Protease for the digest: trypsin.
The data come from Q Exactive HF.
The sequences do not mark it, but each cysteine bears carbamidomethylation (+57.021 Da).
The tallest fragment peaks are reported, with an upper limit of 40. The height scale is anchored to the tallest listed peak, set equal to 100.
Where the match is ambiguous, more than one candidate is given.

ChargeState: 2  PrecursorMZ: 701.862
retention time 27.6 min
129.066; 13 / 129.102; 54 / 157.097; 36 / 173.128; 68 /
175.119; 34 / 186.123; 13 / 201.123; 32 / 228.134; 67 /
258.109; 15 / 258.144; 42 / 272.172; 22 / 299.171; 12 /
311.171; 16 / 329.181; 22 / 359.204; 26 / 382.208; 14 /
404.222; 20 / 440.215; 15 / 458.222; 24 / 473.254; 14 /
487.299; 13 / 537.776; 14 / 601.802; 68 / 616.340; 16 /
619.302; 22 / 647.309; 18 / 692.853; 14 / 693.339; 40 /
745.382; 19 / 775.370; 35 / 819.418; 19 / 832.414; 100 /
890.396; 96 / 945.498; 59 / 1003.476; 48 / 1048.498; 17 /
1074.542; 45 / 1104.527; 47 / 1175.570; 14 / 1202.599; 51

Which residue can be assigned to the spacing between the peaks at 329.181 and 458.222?
A gap of 129.041 fits glutamate (E), residue mass 129.043.

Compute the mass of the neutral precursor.
Take the m/z, subtract 1.00728, multiply what remains by 2, and you get 1401.709 Da.

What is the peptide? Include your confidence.
  SLGAEISEEKSPR: 99%

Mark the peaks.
{"129.07": "internal-GA", "173.13": "a2", "175.12": "y1", "201.12": "b2", "258.11": "internal-GAE", "258.14": "b3", "272.17": "y2", "311.17": "b4-H2O", "329.18": "b4", "359.20": "y3", "440.22": "b5-H2O", "458.22": "b5", "473.25": "y8^2", "487.30": "y4", "537.78": "y9^2", "601.80": "y11^2", "616.34": "y5", "692.85": "p-H2O^2", "745.38": "y6", "832.41": "y7", "945.50": "y8", "1074.54": "y9", "1202.60": "y11"}
Likely also present: GVAATIDQQDTQR, 2+, precursor 701.85. Ions: b2 157.10, b3 228.13, b4 299.17, y3 404.22, y5 647.31, y6 775.37, y7 890.40, y8 1003.48, y9 1104.53, y10 1175.57